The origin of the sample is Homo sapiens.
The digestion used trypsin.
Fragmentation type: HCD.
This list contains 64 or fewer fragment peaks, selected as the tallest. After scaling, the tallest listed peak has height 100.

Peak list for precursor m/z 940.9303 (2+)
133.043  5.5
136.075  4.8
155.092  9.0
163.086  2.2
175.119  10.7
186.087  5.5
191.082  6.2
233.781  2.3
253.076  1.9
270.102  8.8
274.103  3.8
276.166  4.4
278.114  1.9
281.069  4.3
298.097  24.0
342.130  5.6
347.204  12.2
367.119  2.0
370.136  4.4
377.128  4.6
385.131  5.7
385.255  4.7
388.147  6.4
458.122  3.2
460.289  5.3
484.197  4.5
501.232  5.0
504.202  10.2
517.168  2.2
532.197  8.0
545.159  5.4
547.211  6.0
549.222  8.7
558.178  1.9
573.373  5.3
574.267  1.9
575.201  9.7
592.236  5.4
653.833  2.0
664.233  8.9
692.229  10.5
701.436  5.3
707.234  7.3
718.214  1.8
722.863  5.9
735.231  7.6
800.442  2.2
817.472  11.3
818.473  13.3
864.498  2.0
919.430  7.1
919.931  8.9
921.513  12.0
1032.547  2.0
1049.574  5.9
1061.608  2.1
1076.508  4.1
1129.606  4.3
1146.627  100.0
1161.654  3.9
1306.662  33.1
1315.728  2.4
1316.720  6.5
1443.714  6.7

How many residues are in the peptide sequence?
A total of 15 residues.

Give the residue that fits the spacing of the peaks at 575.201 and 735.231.
Observed difference: 160.030. Matching residue: cysteine (C) with carbamidomethylation. Residue mass: 160.031.

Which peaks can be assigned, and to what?
1146.627 y10+ | 1306.662 y11+ | 298.097 internal C(+57.02)H | 347.204 y3+ | 921.513 y8+ | 175.119 y1+ | 575.201 b4+ | 270.102 internal C(+57.02)H-CO | 735.231 b5+ | 1443.714 y12+ | 191.082 b1+ | 547.211 a4+ | 1049.574 y9+ | 385.131 internal SC(+57.02)H | 133.043 immonium C(cam) | 186.087 internal QG | 545.159 internal SC(+57.02)HC(+57.02) | 701.436 y6+ | 460.289 y4+ | 573.373 y5+ | 136.075 immonium Y | 276.166 y2+ | 1129.606 y10-NH3+ | 163.086 a1+ | 653.833 y11++ | 1032.547 y9-NH3+ | 367.119 internal SC(+57.02)H-H2O | 864.498 y7+ | 278.114 b2+

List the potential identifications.
(+43.01)-FSC(+57.02)HC(+57.02)PQGYQLLATR
Conf.: 99%
Close rivals: nothing close

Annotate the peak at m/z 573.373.
The annotation at m/z 573.373 is y5+, which stands for the last 5 residues (LLATR), charge 1+.

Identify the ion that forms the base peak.
You are looking at y10+ at m/z 1146.627, which corresponds to the last 10 residues (PQGYQLLATR), charge 1+.

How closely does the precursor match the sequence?
m/z calculated: 940.9302. Resulting error: +0.1 ppm.

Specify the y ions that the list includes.
y1, y2, y3, y4, y5, y6, y7, y8, y9, y10, y11 and y12.